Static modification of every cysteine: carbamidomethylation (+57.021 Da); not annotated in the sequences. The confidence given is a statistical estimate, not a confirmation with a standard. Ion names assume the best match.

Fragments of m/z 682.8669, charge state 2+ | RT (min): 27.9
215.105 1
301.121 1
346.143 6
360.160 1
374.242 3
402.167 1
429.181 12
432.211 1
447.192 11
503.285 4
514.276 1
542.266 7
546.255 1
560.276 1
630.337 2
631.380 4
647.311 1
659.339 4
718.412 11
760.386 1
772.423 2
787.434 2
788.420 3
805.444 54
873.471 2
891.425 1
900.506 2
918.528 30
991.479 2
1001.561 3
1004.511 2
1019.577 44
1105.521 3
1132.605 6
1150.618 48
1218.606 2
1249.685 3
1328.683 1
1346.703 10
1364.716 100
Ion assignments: p (1364.72); y7 (805.44); y10 (1150.62); y9 (1019.58); y8 (918.53); b4-H2O (429.18); y6 (718.41); b4 (447.19); b5-H2O (542.27); b3 (346.14); y10-H2O (1132.61); y4 (503.29); y5 (631.38); y11 (1249.69); y9-H2O (1001.56); b10 (1105.52); y7-NH3 (788.42); y3 (374.24); b11 (1218.61); y7-H2O (787.43); b9 (991.48); b2 (215.11); b5 (560.28); internal-SSKE (432.21); b6 (647.31)
Likeliest peptide: DVMTISSKENLK (confidence 90%)
Formula: C57H101N15O21S | Monoisotopic mass: 1363.7017 Da | Precursor error: +12.8 ppm | Intensity explained: 92% | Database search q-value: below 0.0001 | Measured neutral mass: 1363.719 Da

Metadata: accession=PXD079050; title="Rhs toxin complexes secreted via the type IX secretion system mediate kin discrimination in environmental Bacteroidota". The sample material stems from Chryseobacterium nematophagum. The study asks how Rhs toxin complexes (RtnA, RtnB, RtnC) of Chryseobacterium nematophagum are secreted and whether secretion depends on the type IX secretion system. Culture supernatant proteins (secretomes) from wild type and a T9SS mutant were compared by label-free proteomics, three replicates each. Sample details: material: culture supernatant (secreted proteins); genotype: wild type; time: overnight culture; extract: TCA precipitation. Digest: trypsin. Instrument of acquisition: timsTOF HT.